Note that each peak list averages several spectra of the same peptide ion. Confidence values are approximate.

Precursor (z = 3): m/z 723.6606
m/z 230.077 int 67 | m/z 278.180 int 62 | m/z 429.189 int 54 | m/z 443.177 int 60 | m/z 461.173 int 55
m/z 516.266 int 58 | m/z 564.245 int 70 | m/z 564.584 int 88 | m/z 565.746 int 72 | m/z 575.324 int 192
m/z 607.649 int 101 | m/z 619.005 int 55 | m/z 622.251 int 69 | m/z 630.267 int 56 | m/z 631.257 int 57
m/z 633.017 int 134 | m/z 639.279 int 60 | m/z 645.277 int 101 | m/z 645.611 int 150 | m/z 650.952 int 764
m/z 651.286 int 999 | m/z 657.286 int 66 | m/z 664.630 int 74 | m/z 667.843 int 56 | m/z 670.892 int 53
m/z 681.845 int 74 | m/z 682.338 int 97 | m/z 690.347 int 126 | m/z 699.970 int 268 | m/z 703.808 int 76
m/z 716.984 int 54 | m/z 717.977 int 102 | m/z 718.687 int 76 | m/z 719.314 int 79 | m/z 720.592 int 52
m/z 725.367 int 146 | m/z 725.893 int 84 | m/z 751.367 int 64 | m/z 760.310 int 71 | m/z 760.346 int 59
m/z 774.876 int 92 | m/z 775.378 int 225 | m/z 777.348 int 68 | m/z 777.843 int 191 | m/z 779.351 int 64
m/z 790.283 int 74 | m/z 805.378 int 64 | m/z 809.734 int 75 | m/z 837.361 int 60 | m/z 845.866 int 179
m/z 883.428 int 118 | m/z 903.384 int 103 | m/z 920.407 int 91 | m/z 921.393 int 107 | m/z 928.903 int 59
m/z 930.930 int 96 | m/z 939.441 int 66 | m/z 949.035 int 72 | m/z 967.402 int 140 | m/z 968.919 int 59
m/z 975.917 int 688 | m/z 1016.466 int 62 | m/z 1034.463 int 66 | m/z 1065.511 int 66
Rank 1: AFPYHFEDKNDDDWITR
Est. probability: 99%
Runners-up: none close
Modifications: none; Molecular formula: C99H133N25O31; Theoretical neutral mass: 2167.9599 Da; Intensity explained: 53%; Cleavages seen: 11 of 16; Residues the ladder does not order: P3-Y4, D8-K9, W14-R17
What each peak is: 575.324 y(4); 630.267 y(10)-H2O++; 639.279 y(10)++; 650.952 y(15)+++; 651.286 y(15)+++ M+1; 690.347 y(5); 699.970 y(16)+++; 703.808 y(11)++; 717.977 precursor-NH3+++; 777.348 y(12)++; 805.378 y(6); 837.361 y(13)-NH3++; 845.866 y(13)++; 903.384 y(7)-NH3; 920.407 y(7); 967.402 y(15)-NH3++; 975.917 y(15)++; 1016.466 y(8)-H2O; 1034.463 y(8)

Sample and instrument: The sample derives from Zea mays. How were the ions fragmented? By CID.